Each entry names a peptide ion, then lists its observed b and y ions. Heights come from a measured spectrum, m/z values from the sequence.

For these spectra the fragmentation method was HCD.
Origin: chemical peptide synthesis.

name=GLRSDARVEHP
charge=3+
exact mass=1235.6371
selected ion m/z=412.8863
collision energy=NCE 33
m/z (Th);Height;ion
116.07;100;y1
171.11;4;b2
327.21;6;b3
354.69;19;y6(2+)
378.71;14;b7(2+)
414.25;7;b4
428.24;9;b8(2+)
455.72;2;y8(2+)
492.76;80;b9(2+)
529.27;59;b5
561.29;33;b10(2+)
600.31;2;b6
984.52;3;b9

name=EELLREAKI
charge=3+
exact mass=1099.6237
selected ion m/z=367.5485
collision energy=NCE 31
m/z (Th);Height;ion
132.10;72;y1
260.20;26;y2
308.69;57;y5(2+)
365.23;100;y6(2+)
421.78;47;y7(2+)
485.27;69;b8(2+)
616.38;59;y5
729.46;61;y6

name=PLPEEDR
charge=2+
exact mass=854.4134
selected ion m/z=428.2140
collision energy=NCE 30
m/z (Th);Height;ion
175.12;12;y1
211.14;24;b2
290.15;3;y2
323.15;34;y5(2+)
379.69;4;y6(2+)
419.19;3;y3
548.23;7;y4
645.28;100;y5

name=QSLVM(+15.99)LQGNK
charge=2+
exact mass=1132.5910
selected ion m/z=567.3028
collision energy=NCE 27
m/z (Th);Height;ion
147.11;12;y1
216.10;21;b2
261.16;7;y2
318.18;48;y3
329.18;17;b3
353.68;5;y6(2+)
403.22;20;y7(2+)
446.24;27;y4
459.76;11;y8(2+)
503.27;2;y9(2+)
559.32;53;y5
575.29;3;b5
688.37;5;b6
706.36;100;y6
805.42;44;y7
816.43;2;b7
873.45;1;b8
918.51;29;y8
987.49;3;b9
1005.54;12;y9

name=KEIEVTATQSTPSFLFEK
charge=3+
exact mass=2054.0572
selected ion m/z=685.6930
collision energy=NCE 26
m/z (Th);Height;ion
147.11;5;y1
258.14;2;b2
276.16;2;y2
350.70;1;b6(2+)
371.23;3;b3
386.22;1;b7(2+)
423.22;8;y3
434.23;30;y7(2+)
436.74;10;b8(2+)
484.76;5;y8(2+)
500.27;6;b4
500.77;1;b9(2+)
544.29;7;b10(2+)
592.30;4;y10(2+)
599.34;19;b5
643.34;2;b12(2+)
683.38;6;y5
686.85;14;b13(2+)
700.39;12;b6
728.87;2;y13(2+)
770.41;7;y6
771.42;29;b7
867.46;100;y7
872.47;16;b8
968.51;21;y8
1000.53;9;b9
1055.54;26;y9
1087.56;2;b10
1183.60;2;y10
1188.61;4;b11

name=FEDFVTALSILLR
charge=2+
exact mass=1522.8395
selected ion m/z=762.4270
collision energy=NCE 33
m/z (Th);Height;ion
175.12;100;y1
277.12;8;b2
288.20;1;y2
392.15;14;b3
401.29;3;y3
514.37;3;y4
539.21;2;b4
601.40;6;y5
714.49;6;y6
785.52;7;y7
886.57;19;y8
985.64;9;y9
1132.71;4;y10
1247.74;5;y11

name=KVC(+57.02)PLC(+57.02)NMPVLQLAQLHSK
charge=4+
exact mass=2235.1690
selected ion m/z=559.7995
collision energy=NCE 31
m/z (Th);Height;ion
147.11;13;y1
228.17;3;b2
234.14;71;y2
243.13;7;b4(2+)
299.67;6;b5(2+)
371.20;12;y3
379.69;4;b6(2+)
388.20;30;b3
398.74;1;y7(2+)
411.92;9;y11(3+)
436.71;4;b7(2+)
462.77;3;y8(2+)
484.29;9;y4
485.25;9;b4
502.23;11;b8(2+)
519.31;15;y9(2+)
568.84;7;y10(2+)
598.34;29;b5
612.35;14;y5
617.37;100;y11(2+)
682.89;8;y12(2+)
683.38;35;y6
697.36;11;b18(3+)
739.91;2;y13(2+)
758.37;14;b6
796.47;28;y7
819.93;1;y14(2+)
872.41;41;b7
924.53;17;y8
1037.61;29;y9
1136.68;4;y10
1233.73;6;y11
1364.77;1;y12

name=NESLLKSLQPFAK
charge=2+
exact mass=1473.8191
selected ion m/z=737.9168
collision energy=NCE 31
m/z (Th);Height;ion
147.11;27;y1
218.15;26;y2
244.09;50;b2
331.12;23;b3
444.21;23;b4
462.27;100;y4
507.28;7;b9(2+)
516.32;6;y9(2+)
557.29;18;b5
572.86;9;y10(2+)
590.33;13;y5
616.37;42;y11(2+)
680.90;11;y12(2+)
685.39;6;b6
703.41;11;y6
772.42;6;b7
790.45;66;y7
885.50;11;b8
918.54;78;y8
1013.56;42;b9
1031.62;51;y9
1110.62;6;b10
1144.71;13;y10
1231.74;18;y11
1257.68;6;b11
1328.72;7;b12

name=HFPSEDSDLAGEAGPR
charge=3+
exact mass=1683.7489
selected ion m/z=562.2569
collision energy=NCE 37
m/z (Th);Height;ion
165.10;1;y3(2+)
175.12;9;y1
235.11;1;b4(2+)
272.17;5;y2
285.13;39;b2
329.19;18;y3
357.15;3;b6(2+)
400.23;47;y4
400.66;1;b7(2+)
458.18;1;b8(2+)
469.22;8;b4
529.27;10;y5
586.29;100;y6
598.26;15;b5
657.33;75;y7
707.30;1;b14(2+)
713.29;12;b6
770.42;12;y8
800.32;3;b7
885.44;4;y9
915.35;61;b8
972.47;1;y10
1028.43;7;b9
1099.47;1;b10
1156.49;1;b11

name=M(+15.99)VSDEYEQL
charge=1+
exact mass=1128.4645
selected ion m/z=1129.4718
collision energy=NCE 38
m/z (Th);Height;ion
132.10;4;y1
247.11;100;b2
260.16;5;y2
334.14;24;b3
449.17;45;b4
578.21;17;b5

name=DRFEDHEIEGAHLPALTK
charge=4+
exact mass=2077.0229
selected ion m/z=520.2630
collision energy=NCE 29
m/z (Th);Height;ion
147.11;13;y1
248.16;11;y2
265.17;21;y5(2+)
272.14;1;b2
321.71;5;y6(2+)
361.24;6;y3
390.24;5;y7(2+)
400.67;16;b6(2+)
425.76;1;y8(2+)
432.28;5;y4
454.27;6;y9(2+)
465.19;25;b7(2+)
472.59;9;y13(3+)
479.54;73;b12(3+)
510.94;6;y14(3+)
517.24;23;b13(3+)
518.79;5;y10(2+)
521.73;9;b8(2+)
529.33;100;y5
548.25;6;b4
549.59;3;b14(3+)
573.27;19;b15(3+)
575.33;11;y11(2+)
586.25;7;b9(2+)
602.97;1;y16(3+)
610.96;3;b16(3+)
614.77;26;b10(2+)
639.86;7;y12(2+)
642.42;13;y6
644.65;1;b17(3+)
650.28;44;b11(2+)
663.27;12;b5
718.81;38;b12(2+)
775.36;7;b13(2+)
800.33;2;b6
859.40;5;b15(2+)
907.54;1;y9
915.94;2;b16(2+)
929.37;2;b7
1299.56;4;b11

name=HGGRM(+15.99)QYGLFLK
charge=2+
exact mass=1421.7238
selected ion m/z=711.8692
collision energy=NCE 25
m/z (Th);Height;ion
147.11;15;y1
195.09;4;b2
260.20;24;y2
407.27;18;y3
508.74;23;b9(2+)
577.37;4;y5
582.27;100;b10(2+)
614.83;3;y10(2+)
638.82;96;b11(2+)
643.34;13;y11(2+)
683.30;4;b6
740.43;4;y6
846.37;3;b7
1016.47;15;b9
1163.54;21;b10
1228.65;3;y10
1276.63;9;b11